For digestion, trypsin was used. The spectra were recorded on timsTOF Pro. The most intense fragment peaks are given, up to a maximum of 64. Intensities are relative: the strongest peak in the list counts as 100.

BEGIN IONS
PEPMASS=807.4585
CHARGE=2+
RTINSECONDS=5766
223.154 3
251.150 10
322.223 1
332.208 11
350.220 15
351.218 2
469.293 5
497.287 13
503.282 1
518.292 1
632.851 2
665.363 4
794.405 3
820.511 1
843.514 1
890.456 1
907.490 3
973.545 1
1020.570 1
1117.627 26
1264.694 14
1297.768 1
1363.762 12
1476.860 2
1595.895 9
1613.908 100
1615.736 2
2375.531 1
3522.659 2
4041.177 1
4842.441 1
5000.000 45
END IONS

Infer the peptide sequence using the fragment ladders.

Precursor: m/z 807.4585; charge: 2+; neutral mass: 1612.902 Da.

From the C-terminus, the y series, with water plus one proton (19.018) as its origin:
y ion 518.292: +499.274 = an open gap
y ion 665.363: +147.071 = F
y ion 794.405: +129.042 = E
y ion 907.490: +113.085 = L/I
y ion 1020.570: +113.080 = L/I
y ion 1117.627: +97.057 = P
y ion 1264.694: +147.067 = F
y ion 1363.762: +99.068 = V
y ion 1476.860: +113.098 = L/I
Remaining mass between the last y ion and MH+: 137.05 = H

The b series goes from the N-terminus, and its starting value is a proton (1.007):
b2 251.150: +250.143 = maybe H + L/I; order not shown
b3 350.220: +99.070 = V
b4 497.287: +147.067 = F
b ion 820.511: +323.224 = an open gap

The steps fix HLVFPLLEF[gap 499.274], where a mass stands for residues that they leave open. Read L as L or I.

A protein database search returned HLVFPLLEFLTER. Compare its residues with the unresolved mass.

The gap of 499.274 is LTER, calculated 499.275.
Total: 1612.898 Da calculated, 1612.902 Da from the precursor.

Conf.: near certain
Ions assigned: y(4)+ (518.292), y(5)+ (665.363), y(6)+ (794.405), y(7)+ (907.490), y(8)+ (1020.570), y(9)+ (1117.627), y(10)+ (1264.694), y(10)++ (632.851), y(11)+ (1363.762), y(12)+ (1476.860), b(2)+ (251.150), b(3)+ (350.220), b(4)+ (497.287), b(7)+ (820.511), y(7)-NH3+ (890.456), b(3)-H2O+ (332.208), a(2)+ (223.154), a(3)+ (322.223), a(4)+ (469.293), prec+ (1613.908)